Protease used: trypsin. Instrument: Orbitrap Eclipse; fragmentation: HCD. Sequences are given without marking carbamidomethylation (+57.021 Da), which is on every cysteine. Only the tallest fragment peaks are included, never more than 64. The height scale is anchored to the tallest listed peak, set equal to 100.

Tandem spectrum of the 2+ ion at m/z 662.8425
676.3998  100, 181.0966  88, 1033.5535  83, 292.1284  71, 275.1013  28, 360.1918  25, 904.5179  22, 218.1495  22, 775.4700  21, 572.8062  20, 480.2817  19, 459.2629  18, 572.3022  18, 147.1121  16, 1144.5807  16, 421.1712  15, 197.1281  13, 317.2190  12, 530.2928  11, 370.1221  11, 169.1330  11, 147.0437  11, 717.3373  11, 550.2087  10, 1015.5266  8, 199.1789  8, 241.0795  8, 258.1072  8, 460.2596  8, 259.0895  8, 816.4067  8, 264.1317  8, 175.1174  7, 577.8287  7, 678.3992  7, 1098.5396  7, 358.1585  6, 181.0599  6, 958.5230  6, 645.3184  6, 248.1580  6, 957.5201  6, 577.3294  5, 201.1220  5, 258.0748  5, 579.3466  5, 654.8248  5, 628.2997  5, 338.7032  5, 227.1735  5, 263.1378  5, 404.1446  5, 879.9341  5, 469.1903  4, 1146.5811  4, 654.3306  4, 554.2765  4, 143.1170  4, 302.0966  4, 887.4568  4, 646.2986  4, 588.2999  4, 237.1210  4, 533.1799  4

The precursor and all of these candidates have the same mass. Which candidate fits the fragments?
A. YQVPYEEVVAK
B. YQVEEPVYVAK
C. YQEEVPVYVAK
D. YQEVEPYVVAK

The answer is C. Matched ions (b and y): 5 for A, 9 for B, 13 for C and 10 for D.

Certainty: very high
Peak identities: 147.11 y1; 169.13 int(VP-CO); 197.13 int(VP); 201.12 y2-NH3; 218.15 y2; 241.08 int(EE-H2O); 258.11 int(QE); 259.09 int(EE); 263.14 int(VY); 264.13 a2; 275.10 b2-NH3; 292.13 b2; 317.22 y3; 338.70 y6(2+); 358.16 int(EEV); 360.19 int(PVY); 404.14 b3-NH3; 421.17 b3; 480.28 y4; 530.29 int(PVYVA); 533.18 b4-NH3; 550.21 b4; 572.30 y10-H2O(2+); 572.81 y10-H2O(2+) M+1; 579.35 y5; 654.33 p-NH3(2+); 676.40 y6; 775.47 y7; 904.52 y8; 1033.55 y9; 1144.58 y10-NH3